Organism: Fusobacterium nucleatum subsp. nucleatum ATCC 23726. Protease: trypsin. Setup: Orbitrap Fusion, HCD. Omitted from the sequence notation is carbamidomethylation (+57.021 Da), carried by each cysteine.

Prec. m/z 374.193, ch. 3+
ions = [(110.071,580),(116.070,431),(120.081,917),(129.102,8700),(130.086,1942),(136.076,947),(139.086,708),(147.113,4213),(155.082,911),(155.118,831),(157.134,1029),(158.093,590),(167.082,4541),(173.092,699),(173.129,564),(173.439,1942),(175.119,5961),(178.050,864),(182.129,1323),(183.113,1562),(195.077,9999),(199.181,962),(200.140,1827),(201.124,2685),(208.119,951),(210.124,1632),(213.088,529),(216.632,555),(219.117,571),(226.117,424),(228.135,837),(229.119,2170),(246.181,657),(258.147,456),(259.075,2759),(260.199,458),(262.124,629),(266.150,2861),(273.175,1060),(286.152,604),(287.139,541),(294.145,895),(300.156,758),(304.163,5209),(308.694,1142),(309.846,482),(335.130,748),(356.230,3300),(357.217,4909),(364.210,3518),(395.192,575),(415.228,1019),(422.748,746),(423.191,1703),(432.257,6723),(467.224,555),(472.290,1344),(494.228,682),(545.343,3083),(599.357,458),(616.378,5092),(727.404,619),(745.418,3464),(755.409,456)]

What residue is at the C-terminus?
It is arginine (R).

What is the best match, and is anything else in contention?
  EM(+15.99)VEALKER | very strong, 99%

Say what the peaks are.
y(1)-NH3 at 158.093 | y(1) at 175.119 | y(3)-NH3 2+ at 208.119 | b(2)-CH4SO at 213.088 | y(3) 2+ at 216.632 | b(2)-H2O at 259.075 | y(4) 2+ at 273.175 | y(2)-H2O at 286.152 | int. VEA at 300.156 | y(2) at 304.163 | y(5) 2+ at 308.694 | y(6)-H2O 2+ at 364.210 | y(3)-NH3 at 415.228 | y(7) 2+ at 422.748 | y(3) at 432.257 | y(4) at 545.343 | y(5)-NH3 at 599.357 | y(5) at 616.378 | y(6)-H2O at 727.404 | y(6) at 745.418

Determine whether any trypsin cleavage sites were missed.
After K7; 1 in total.

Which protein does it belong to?
cysteine-S-conjugate beta-lyase (hly, D5RAN2), residues 49 to 57.

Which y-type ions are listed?
y1, y2, y3, y4, y5, y6 and y7.

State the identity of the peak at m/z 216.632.
Identity of m/z 216.632: y(3) 2+ - the last 3 residues (KER), charge 2+.